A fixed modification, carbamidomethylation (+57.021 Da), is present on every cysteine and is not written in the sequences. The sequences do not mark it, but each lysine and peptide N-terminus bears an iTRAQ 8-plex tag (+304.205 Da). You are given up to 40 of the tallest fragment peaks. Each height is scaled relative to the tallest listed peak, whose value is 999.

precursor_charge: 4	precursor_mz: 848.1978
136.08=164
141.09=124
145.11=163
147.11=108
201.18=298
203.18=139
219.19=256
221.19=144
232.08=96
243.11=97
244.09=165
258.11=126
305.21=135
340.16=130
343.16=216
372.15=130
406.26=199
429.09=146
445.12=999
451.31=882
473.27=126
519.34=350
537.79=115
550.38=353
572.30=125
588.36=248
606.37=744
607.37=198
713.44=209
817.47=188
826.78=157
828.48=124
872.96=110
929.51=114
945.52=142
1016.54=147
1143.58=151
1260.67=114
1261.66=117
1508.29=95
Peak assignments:
136.08 Y immonium
232.08 internal-CA
243.11 internal-NQ
244.09 internal-NE
258.11 internal-QE
305.21 whole tag
340.16 internal-PNQ
343.16 internal-NEV
372.15 internal-NQE
406.26 b(1)
451.31 y(1)
519.34 b(2)
550.38 y(2)
588.36 b(3)-H2O
606.37 b(3)
607.37 b(3) isotope
713.44 y(3)
817.47 b(5)
828.48 y(4)
929.51 y(5)
945.52 b(6)
1016.54 y(6)
1143.58 b(8)-H2O
1260.67 b(9)
1261.66 b(9) isotope
Assignment: TLSPNQESVIQNEVVVCATSTDYVK [confident]
Elemental formula: C132[13C]14H241N37[15N]2O50S
Calculated monoisotopic mass: 3388.7646 Da
Matched intensity: 64%

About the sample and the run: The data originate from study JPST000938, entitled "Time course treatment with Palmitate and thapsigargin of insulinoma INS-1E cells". The analysed material came from Rattus rattus. Sample conditions: material: INS-1E insulinoma cells; strain: INS-1E. Protein cleavage by trypsin. Run on LTQ Orbitrap Velos, fragmented with HCD.